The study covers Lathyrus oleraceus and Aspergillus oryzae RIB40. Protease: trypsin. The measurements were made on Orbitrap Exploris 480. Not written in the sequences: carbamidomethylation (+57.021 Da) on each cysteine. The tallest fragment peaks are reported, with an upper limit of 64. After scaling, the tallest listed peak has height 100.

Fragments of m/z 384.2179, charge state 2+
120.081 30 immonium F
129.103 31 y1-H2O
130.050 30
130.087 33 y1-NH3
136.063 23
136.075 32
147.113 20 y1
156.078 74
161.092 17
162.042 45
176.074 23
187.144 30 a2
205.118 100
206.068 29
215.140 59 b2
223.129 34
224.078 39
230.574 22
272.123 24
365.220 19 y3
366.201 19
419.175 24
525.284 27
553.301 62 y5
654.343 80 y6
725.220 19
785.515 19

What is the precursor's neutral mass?
Mass (neutral) 766.421 Da, computed as (m/z − 1.00728) × 2.

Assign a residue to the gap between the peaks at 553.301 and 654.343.
gap=101.042; residue=threonine (T); residue mass=101.048

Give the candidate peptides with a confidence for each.
LTSTFAK [95%]

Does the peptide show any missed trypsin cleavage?
Missed sites: 0.

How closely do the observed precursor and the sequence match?
Theoretical m/z 384.2185; mass error -1.6 ppm.

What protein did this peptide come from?
Probable rhamnogalacturonate lyase B (rglB, Q2UDJ8, Aspergillus oryzae), residues 37 to 43; number of other genes with the same peptide: 1.